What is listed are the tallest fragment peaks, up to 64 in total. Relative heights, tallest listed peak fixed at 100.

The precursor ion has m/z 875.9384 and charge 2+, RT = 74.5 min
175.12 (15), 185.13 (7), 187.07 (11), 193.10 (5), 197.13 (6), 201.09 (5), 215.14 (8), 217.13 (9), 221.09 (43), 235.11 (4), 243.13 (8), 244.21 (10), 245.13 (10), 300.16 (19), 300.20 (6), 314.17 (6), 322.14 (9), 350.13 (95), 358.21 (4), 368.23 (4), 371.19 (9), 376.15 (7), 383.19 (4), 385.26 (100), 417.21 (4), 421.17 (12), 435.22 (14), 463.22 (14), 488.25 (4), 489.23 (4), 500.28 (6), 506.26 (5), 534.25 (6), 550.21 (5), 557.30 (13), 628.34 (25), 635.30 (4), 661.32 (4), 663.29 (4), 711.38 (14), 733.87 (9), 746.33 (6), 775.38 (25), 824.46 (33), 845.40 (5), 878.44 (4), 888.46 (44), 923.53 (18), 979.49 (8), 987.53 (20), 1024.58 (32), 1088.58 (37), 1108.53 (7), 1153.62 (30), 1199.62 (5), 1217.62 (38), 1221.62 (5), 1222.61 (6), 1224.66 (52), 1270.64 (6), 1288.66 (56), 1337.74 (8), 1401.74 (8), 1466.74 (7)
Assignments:
- 175.12: y1 +R
- 385.26: y3 +PL
- 500.28: y4 +D
- 557.30: y5 +G
- 628.34: y6 +A
- 775.38: y7 +M[Oxidation]
- 888.46: y8 +L
- 987.53: y9 +V
- 1088.58: y10 +T
- 1217.62: y11 +E
- 1288.66: y12 +A
- 1401.74: y13 +I
- 221.09: b2 +YG
- 350.13: b3 +E
- 463.22: b4 +I
- 534.25: b5 +A
- 663.29: b6 +E
- 368.23: y3-NH3
- 711.38: y7-CH4SO
- 824.46: y8-CH4SO
- 923.53: y9-CH4SO
- 1024.58: y10-CH4SO
- 1153.62: y11-CH4SO
- 1199.62: y11-H2O
- 1224.66: y12-CH4SO
- 1270.64: y12-H2O
- 1337.74: y13-CH4SO
- 746.33: b7-H2O
- 845.40: b8-H2O
- 193.10: a2
- 322.14: a3
- 435.22: a4
- 506.26: a5
- 635.30: a6
- 185.13: int. IA
- 187.07: int. GE
- 201.09: int. AE
- 215.14: int. EI-CO
- 243.13: int. EI
- 300.16: int. GEI
- 314.17: int. EIA
- 371.19: int. GEIA
- 383.19: int. GDPL
Top candidate: YGEIAETVLM[Oxidation]AGDPLR (prob. 99%)
Chemical formula: C76H123N19O26S | Calculated monoisotopic mass: 1749.8607 Da | Bond coverage: 13 of 15 | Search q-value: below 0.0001 | Order not fixed by the main ion series: Y1-G2, P14-L15

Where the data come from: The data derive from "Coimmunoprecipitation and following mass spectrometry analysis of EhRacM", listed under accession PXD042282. Sample origin: Entamoeba histolytica HM-1:IMSS. Recorded for this sample: strain: HM-1:IMSS; material: trophozoites; genotype: HA-EhRacM overexpression; treatment: DSP crosslinking; medium: BIS medium; extract: anti-HA co-immunoprecipitation eluate. The enzyme used for digestion was trypsin. Spectra were acquired on Orbitrap Fusion Lumos.